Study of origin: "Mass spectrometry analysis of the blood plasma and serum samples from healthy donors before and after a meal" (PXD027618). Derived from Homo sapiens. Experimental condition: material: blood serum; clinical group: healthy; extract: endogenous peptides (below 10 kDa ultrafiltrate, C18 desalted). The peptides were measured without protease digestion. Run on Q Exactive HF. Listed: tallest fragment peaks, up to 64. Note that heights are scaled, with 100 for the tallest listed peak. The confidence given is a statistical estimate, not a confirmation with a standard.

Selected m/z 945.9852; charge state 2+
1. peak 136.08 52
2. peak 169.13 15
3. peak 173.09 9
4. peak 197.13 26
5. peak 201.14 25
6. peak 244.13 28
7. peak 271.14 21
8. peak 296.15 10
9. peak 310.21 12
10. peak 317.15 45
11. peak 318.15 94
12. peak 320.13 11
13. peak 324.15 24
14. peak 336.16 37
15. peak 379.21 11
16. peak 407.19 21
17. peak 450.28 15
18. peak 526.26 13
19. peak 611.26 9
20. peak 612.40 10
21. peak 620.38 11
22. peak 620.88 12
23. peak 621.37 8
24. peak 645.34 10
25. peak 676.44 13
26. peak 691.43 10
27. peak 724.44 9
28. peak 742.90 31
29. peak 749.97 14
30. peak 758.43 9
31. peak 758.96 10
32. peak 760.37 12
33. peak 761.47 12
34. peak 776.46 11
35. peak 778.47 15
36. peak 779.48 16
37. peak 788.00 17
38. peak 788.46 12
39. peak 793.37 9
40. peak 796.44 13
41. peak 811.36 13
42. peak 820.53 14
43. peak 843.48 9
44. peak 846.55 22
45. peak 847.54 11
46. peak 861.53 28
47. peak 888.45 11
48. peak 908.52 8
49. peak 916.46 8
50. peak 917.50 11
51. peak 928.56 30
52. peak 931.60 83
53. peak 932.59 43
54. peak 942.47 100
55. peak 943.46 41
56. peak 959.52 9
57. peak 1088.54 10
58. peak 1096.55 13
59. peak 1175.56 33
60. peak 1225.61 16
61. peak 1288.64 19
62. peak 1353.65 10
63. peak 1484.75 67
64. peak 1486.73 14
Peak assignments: y4+ (526.26), y6+ +AY (760.37), y7+ +K (888.45), y9+ +AE (1088.54), y10+ +S (1175.56), y11+ +I (1288.64), y13+ +PV (1484.75), y13++ (742.90), b2+ +AT (173.09), b3+ +Y (336.16), b4+ +A (407.19), b3-H2O+ (318.15), immonium Y (136.08)
Proposed sequence: ATYAPVISAEKAYHEQL - 0.99
Modified residues: none; Precursor mass error: +1.9 ppm; Matched intensity: 30%; Residues whose order the peaks leave open: A1-T2, P5-V6, A9-E10, A12-Y13, H14-L17